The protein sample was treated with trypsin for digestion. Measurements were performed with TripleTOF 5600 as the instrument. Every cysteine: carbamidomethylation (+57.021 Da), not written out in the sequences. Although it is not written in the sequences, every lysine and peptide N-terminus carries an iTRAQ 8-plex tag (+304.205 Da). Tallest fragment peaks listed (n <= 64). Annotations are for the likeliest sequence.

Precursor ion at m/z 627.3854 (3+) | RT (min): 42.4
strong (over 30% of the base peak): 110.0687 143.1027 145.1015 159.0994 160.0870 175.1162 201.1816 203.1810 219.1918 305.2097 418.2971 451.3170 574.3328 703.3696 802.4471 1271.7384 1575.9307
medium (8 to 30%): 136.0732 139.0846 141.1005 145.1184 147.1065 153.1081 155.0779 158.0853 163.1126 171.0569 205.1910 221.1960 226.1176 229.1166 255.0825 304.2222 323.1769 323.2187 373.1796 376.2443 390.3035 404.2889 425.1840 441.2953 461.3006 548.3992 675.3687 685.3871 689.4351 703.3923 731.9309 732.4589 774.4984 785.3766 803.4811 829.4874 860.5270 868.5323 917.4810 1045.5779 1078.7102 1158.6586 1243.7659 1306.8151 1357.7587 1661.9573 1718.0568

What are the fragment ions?
y1 at 175.12; y3-NH3 at 373.18; a1 at 390.30; b1 at 418.30; y5 at 574.33; b7^2 at 689.44; y6 at 703.37; y10^2 at 731.93; y7 at 802.45; y8 at 917.48; b4 at 1078.71; b6 at 1306.82

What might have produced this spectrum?
1) LLKDVEALSQR (99%)

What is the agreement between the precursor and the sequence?
m/z (calc) = 627.3857; error = -0.5 ppm.

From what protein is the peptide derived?
Myosin-10 (Myh10, Q61879), residues 1397 to 1407.

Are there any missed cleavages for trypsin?
Count: 1. Location: after K3.

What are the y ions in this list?
y1, y5, y6, y7, y8 and y10.